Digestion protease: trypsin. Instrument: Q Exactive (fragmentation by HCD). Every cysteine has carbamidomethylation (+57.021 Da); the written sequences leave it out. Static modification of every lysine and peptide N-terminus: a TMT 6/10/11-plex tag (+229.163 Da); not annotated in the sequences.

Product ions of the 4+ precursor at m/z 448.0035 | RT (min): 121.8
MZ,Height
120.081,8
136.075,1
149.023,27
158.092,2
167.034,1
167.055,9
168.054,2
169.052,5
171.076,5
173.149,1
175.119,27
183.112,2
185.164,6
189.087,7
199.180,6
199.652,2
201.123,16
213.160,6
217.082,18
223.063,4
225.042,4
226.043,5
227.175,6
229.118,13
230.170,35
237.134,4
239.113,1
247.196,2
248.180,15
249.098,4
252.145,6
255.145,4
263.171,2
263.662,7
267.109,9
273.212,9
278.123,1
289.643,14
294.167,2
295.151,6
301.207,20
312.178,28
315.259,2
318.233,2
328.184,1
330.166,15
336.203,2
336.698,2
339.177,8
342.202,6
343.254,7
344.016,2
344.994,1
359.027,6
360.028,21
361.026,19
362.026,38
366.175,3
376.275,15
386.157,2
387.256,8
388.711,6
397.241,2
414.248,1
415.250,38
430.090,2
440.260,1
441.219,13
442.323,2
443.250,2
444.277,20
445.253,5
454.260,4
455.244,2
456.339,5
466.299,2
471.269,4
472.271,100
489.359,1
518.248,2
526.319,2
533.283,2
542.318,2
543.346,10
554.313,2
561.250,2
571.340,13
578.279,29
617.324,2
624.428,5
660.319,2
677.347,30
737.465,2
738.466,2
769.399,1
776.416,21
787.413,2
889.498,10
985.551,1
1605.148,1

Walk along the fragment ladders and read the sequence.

The precursor at m/z 448.0035 with charge 4+ has a neutral mass of 1787.985 Da.

y series (read from the C-terminus; start 19.018, water plus a proton):
y1 175.119: +156.101 = R
y2 312.178: +137.059 = H
y3 441.219: +129.041 = E
y4 578.279: +137.060 = H
y5 677.347: +99.068 = V
y6 776.416: +99.069 = V
y7 889.498: +113.082 = L/I
The whole peptide (MH+) lies 899.49 above the last y ion, matching an unassigned stretch

b series, read from the N-terminus, beginning at a proton (1.007):
b1 301.207: +300.200 = A with the terminal +229.16
b2 415.250: +114.043 = N
b3 472.271: +57.021 = G
b4 571.340: +99.069 = V
b6 787.413: +216.073 = tentatively D + T, or E + S, order unknown

The complement of y 889.498 lies 113.09 from b 787.413: L/I

Putting the steps together: ANGV[gap 216.073]LLVVHEHR. This is not a full sequence. Leu and Ile weigh the same, so both are written L.

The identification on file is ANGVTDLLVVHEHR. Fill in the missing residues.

The gap of 216.073 is TD, calculated 216.075.
Total: 1787.985 Da calculated, 1787.985 Da from the precursor.

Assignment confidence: very strong, 99%
Ion assignments: y1-NH3 (158.09), y1 (175.12), int VT-H2O (183.11), int LV-CO (185.16), int TD-CO (189.09), int LL-CO (199.18), int VT (201.12), int LV (213.16), int TD (217.08), int LL (227.18), int DL (229.12), intact tag (230.17), int VH (237.13), int HE-CO (239.11), int HE-H2O (249.10), int HE (267.11), a1 (273.21), y4++ (289.64), y2-H2O (294.17), y2-NH3 (295.15), b1 (301.21), y2 (312.18), int TDL (330.17), int VVH (336.20), y5++ (339.18), int DLL (342.20), int VHE (366.18), a2 (387.26), y6++ (388.71), b2-H2O (397.24), b2 (415.25), y3 (441.22), int TDLL (443.25), a3 (444.28), y7++ (445.25), b3-H2O (454.26), b3-NH3 (455.24), b3 (472.27), a4 (543.35), b4-NH3 (554.31), y4-NH3 (561.25), b4 (571.34), y4 (578.28), y5-NH3 (660.32), y5 (677.35), b6-H2O (769.40), y6 (776.42), b6 (787.41), y7 (889.50), y8-NH3 (985.55)